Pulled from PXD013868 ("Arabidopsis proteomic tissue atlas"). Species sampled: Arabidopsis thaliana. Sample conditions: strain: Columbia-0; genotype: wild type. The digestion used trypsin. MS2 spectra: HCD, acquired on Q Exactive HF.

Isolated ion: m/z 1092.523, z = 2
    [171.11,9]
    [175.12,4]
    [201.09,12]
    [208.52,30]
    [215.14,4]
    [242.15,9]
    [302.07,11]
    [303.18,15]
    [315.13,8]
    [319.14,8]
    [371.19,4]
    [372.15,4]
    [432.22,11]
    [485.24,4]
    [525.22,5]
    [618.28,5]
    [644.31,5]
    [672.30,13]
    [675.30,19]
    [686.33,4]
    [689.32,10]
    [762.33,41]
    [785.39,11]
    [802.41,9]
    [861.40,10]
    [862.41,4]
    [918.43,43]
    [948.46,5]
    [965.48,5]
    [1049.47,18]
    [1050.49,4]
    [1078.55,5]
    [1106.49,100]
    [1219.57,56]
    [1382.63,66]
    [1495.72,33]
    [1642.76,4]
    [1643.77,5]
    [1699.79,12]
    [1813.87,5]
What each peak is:
171.11  b2
175.12  y1
201.09  int AE
242.15  b3
303.18  y3
315.13  int AEN
319.14  int NGF
371.19  b4
432.22  y4
485.24  b5
525.22  b6-NH3
618.28  y6
672.30  b7-NH3
675.30  y7
689.32  b7
762.33  y8
785.39  b8-NH3
802.41  b8
861.40  y9
918.43  y10
948.46  b9-NH3
965.48  b9
1049.47  y11
1078.55  b10
1106.49  y12
1219.57  y13
1382.63  y14
1495.72  y15
1699.79  y17
1813.87  y18
First choice: AVAENGFLYLGMGVSGGEEGAR (firm, 99%)
Mods: none | Molecular formula: C94H146N26O32S | Calculated monoisotopic mass: 2183.0317 Da | Explained intensity: 88% | Bond coverage: 17 of 21 | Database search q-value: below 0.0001 | Organism: Arabidopsis thaliana | Observed mass: 2183.031 Da | Stretches of unproven order: A1-V2, G6-F7, G17-E18, G20-A21